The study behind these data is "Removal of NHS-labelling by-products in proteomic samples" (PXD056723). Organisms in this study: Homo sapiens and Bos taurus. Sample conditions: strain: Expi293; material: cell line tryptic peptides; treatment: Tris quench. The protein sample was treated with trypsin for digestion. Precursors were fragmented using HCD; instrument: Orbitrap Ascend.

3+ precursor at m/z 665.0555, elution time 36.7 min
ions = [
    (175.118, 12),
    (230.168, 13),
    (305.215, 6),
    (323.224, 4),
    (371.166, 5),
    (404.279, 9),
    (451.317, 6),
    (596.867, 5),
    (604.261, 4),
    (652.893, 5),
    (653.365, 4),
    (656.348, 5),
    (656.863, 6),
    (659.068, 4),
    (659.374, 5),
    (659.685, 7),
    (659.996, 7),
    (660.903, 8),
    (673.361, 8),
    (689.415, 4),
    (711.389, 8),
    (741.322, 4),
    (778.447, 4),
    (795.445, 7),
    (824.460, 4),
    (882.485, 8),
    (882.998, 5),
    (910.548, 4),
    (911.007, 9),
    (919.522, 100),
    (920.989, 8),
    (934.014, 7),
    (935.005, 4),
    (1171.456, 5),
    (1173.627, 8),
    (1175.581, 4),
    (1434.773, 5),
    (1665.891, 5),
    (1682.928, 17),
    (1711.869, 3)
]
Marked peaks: 175.118 [y1] | 305.215 [whole tag] | 404.279 [b1] | 652.893 [y9 2+] | 656.348 [y6-NH3] | 659.068 [parent-H2O 3+] | 659.374 [parent-NH3 3+] | 660.903 [b7 2+] | 673.361 [y6] | 689.415 [b4] | 795.445 [y12 2+]
Suggested sequence: [TMTpro]-VGVEAK[TMTpro]QP[Oxidation]NSAIR
Confidence: very weak